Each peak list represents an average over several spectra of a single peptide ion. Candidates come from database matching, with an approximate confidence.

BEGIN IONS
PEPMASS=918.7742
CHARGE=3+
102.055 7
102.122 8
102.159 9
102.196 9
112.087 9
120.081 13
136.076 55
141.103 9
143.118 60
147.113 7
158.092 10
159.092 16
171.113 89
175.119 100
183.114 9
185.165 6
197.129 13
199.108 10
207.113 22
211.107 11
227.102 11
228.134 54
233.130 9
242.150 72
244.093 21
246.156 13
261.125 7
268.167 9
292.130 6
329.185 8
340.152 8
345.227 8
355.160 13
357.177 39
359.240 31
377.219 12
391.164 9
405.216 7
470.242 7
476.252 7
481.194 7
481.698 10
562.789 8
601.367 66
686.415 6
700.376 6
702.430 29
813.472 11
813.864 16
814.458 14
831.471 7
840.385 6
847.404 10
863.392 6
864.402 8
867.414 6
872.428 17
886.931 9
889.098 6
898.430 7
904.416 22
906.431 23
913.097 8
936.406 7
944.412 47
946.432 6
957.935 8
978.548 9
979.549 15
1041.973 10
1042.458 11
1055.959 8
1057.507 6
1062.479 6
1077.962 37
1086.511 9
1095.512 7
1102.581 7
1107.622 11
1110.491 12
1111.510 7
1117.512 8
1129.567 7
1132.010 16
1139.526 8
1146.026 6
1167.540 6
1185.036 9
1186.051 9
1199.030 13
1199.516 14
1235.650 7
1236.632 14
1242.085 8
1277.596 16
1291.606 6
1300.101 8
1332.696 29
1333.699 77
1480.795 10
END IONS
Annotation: y1 +R (175.119) | y2 +A (246.156) | y3 +L (359.240) | y5 +LE (601.367) | b2 +GL (171.113) | b3 +A (242.150) | b4 +Y (405.216) | b5 +A (476.252) | y1-17 (158.092) | b9-18 (904.416) | a2 (143.118) | a4 (377.219) | parent-17(3+) (913.097) | immonium E (102.055) | immonium R-17 (112.087) | immonium Y (136.076) | immonium W (159.092)
Interpretation: GLAYAPYADLVWC[+57.0215]ETST[+43.0058]PDLELAR
Match confidence: 0.90
Mods: carbamidomethylation on C13 and carbamylation on T17
Chemical formula: C123H184N30O40S
Share of listed intensity explained: 36%
Backbone bonds with an ion: 8 of 23
Species: Escherichia coli
Residues the ladder does not order: G1-L2, P6-D19, L20-E21

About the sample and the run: Taxon: Escherichia coli. Fragmentation | HCD.